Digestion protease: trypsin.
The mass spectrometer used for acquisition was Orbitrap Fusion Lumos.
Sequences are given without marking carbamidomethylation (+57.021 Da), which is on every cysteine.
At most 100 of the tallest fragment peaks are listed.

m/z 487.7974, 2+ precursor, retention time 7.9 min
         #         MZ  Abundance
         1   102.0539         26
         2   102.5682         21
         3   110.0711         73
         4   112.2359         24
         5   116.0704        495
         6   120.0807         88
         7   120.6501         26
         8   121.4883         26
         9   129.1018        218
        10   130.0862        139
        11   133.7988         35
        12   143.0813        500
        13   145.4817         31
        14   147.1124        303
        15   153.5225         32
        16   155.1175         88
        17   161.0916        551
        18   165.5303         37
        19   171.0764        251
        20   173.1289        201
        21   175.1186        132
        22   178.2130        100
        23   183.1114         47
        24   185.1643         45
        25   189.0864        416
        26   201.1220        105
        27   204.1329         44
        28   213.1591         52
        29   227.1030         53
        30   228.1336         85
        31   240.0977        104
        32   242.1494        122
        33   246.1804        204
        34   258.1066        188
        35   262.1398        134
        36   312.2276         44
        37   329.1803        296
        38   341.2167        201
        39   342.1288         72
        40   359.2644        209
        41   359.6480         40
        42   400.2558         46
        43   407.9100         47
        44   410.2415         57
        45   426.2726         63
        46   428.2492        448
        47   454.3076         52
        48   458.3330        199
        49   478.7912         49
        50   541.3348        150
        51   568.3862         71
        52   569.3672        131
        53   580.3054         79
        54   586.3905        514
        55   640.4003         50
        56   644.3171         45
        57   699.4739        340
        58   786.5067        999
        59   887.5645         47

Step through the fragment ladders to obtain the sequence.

Converting the precursor at m/z 487.7974 (2+) to neutral mass gives 973.580 Da.

y series, reading in from the C-terminus, initial value water plus a proton (19.018):
y1 147.1124: +128.0946 = K
y2 246.1804: +99.0680 = V
y3 359.2644: +113.0840 = L/I
y4 458.3330: +99.0686 = V
y5 586.3905: +128.0575 = Q
y6 699.4739: +113.0834 = L/I
y7 786.5067: +87.0328 = S
Last y ion to whole peptide (MH+): 188.08 = a gap (could be G + M, or S + T, in either order)

So far the sequence reads [gap 188.08]SLQVLVK, with masses in place of the unread parts. L stands for leucine or isoleucine, which have the same mass.

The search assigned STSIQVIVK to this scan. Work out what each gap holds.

- ST: calculated 188.080, observed 188.08
The whole peptide comes to 973.581 Da, against 973.580 measured.

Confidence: 99%
Fragment assignments: 129.10: y1-H2O; 130.09: y1-NH3; 147.11: y1; 161.09: a2; 171.08: b2-H2O; 173.13: int(SI-CO); 183.11: int(SI-H2O); 185.16: int(VI-CO); 189.09: b2; 201.12: int(SI); 213.16: int(VI); 228.13: int(QV); 242.15: int(IQ); 246.18: y2; 258.11: b3-H2O; 312.23: int(VIV); 329.18: int(SIQ); 341.22: int(IQV); 359.26: y3; 428.25: int(SIQV); 458.33: y4; 478.79: prec-H2O++; 569.37: y5-NH3; 586.39: y5; 699.47: y6; 786.51: y7